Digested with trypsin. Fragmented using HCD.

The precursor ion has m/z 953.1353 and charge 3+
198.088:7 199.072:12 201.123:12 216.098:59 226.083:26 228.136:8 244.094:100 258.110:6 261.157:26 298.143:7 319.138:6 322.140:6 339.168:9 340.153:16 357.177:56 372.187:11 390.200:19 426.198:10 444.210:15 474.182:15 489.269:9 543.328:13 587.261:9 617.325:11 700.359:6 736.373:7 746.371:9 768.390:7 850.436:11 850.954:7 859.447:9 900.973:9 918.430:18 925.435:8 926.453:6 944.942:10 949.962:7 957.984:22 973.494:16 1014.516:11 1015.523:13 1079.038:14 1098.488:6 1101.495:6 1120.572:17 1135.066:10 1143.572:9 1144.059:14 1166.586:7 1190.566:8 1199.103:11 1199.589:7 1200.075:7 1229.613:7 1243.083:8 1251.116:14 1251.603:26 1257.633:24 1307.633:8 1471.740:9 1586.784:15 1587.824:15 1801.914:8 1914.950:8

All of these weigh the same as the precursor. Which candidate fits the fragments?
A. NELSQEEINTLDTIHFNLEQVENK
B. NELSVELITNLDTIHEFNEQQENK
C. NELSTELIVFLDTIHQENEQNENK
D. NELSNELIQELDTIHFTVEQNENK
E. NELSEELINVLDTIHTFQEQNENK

Chosen: A (NELSQEEINTLDTIHFNLEQVENK). Count the b and y ions that match: 24 for A, 7 for B, 7 for C, 7 for D and 7 for E.

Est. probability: 99%
Fragment ions:
m/z 201.123: int LS
m/z 216.098: a2
m/z 226.083: b2-H2O
m/z 228.136: int IN
m/z 244.094: b2
m/z 258.110: int QE
m/z 261.157: y2
m/z 339.168: b3-H2O
m/z 340.153: b3-NH3
m/z 357.177: b3
m/z 372.187: y3-H2O
m/z 390.200: y3
m/z 426.198: b4-H2O
m/z 444.210: b4
m/z 474.182: int SQEE
m/z 489.269: y4
m/z 617.325: y5
m/z 736.373: y12²⁺
m/z 746.371: y6
m/z 850.436: y14²⁺
m/z 859.447: y7
m/z 900.973: y15²⁺
m/z 925.435: b8-H2O
m/z 957.984: y16²⁺
m/z 973.494: y8
m/z 1014.516: y17²⁺
m/z 1079.038: y18²⁺
m/z 1120.572: y9
m/z 1135.066: y19-NH3²⁺
m/z 1143.572: y19²⁺
m/z 1199.103: y20-NH3²⁺
m/z 1251.116: y21²⁺
m/z 1257.633: y10
m/z 1307.633: y22²⁺
m/z 1471.740: y12
m/z 1586.784: y13
m/z 1914.950: y16